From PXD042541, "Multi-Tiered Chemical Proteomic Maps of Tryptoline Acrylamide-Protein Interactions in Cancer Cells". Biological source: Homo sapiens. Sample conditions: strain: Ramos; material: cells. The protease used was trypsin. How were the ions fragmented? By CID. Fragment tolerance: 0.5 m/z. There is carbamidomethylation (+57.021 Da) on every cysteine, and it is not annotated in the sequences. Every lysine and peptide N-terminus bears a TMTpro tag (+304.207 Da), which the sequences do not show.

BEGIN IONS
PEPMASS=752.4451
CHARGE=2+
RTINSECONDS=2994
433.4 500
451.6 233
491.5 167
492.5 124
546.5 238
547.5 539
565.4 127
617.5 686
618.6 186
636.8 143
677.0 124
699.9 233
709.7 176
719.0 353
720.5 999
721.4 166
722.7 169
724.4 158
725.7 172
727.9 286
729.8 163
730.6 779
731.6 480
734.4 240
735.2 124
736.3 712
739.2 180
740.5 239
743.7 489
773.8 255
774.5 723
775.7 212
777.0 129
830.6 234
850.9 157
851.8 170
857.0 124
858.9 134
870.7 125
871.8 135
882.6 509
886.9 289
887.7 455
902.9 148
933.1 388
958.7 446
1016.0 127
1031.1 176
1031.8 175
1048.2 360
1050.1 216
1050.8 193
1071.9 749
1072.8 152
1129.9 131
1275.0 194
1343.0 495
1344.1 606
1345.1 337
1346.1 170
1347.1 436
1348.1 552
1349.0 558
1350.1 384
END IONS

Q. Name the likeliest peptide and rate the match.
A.
1. QLAIGVNEVTR [confident, 99%]

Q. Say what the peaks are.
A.
433.4  b1
546.5  b2
617.5  b3
730.6  b4
731.6  b4 13C
743.7  parent-H2O²⁺
774.5  y7
870.7  y8-NH3
886.9  b6
887.7  y8
958.7  y9
1071.9  y10
1072.8  y10 13C
1129.9  b8

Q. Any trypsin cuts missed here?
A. Zero missed sites.